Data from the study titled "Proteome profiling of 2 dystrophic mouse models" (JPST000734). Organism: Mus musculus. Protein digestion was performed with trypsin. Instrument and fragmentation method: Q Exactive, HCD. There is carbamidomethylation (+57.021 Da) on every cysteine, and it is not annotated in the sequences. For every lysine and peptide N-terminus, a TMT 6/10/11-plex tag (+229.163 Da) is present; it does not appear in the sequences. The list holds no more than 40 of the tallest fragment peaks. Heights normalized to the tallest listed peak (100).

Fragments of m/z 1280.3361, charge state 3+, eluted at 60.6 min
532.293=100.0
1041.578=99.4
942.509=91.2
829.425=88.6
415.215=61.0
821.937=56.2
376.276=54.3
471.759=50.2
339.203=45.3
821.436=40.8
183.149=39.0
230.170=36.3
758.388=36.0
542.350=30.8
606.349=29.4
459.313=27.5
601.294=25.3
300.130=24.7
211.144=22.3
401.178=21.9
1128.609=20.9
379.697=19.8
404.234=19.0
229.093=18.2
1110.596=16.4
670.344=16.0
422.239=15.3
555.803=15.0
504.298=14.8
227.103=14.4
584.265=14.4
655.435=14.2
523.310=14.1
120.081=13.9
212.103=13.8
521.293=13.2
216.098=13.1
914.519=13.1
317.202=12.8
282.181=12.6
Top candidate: SSQPEALVSLTNNAVAFAPLQTLTDEEIM(+15.99)M(+15.99)K (highly likely, 90%)
Molecular formula: C161[13C]8H278N38[15N]2O56S2 | Calculated monoisotopic mass: 3837.9786 Da | Intensity explained: 71% | Bond coverage: 11 of 30 | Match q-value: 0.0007 | From protein: Short/branched chain specific acyl-CoA dehydrogenase, mitochondrial (Acadsb, Q9DBL1) | Organism: Mus musculus | Residues whose order the peaks leave open: P4-E5, L10-I28
Labelled peaks: {"376.28": "y(1)", "523.31": "y(2)", "670.34": "y(3)", "317.20": "b(1)", "404.23": "b(2)", "532.29": "b(3)", "758.39": "b(5)", "829.43": "b(6)", "942.51": "b(7)", "1041.58": "b(8)", "1128.61": "b(9)", "459.31": "y(2)-CH4SO", "606.35": "y(3)-CH4SO", "1110.60": "b(9)-H2O", "504.30": "a(3)", "914.52": "a(7)", "183.15": "internal-PL-CO", "211.14": "internal-PL", "216.10": "internal-SQ", "227.10": "internal-PE", "229.09": "internal-NN", "282.18": "internal-APL", "300.13": "internal-NNA", "339.20": "internal-PLQ", "401.18": "internal-TNNA", "120.08": "imm(F)", "230.17": "tag ion"}